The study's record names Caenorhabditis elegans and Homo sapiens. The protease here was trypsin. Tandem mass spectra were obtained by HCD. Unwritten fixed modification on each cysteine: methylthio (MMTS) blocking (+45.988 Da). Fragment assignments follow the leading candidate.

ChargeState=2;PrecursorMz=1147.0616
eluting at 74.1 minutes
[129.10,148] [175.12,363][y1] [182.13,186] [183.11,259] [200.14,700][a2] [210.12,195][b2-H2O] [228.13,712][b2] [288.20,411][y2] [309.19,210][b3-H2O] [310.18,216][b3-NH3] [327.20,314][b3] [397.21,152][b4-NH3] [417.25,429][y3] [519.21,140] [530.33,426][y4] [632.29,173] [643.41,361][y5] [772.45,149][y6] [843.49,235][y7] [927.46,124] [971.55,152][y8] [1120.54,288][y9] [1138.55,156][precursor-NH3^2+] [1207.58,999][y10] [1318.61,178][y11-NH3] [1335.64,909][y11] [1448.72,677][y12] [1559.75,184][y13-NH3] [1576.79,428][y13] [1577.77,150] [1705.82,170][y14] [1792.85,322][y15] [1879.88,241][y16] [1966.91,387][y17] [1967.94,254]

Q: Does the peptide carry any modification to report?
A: No, none.

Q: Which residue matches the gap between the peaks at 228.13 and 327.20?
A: It works out to 99.07, which fits valine (V) (residue mass 99.07).

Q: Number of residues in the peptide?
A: The peptide is 20 residues long.

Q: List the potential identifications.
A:
#1 QVVSSSEQLQSCQAEIIELR (0.99)

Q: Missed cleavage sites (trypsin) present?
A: None.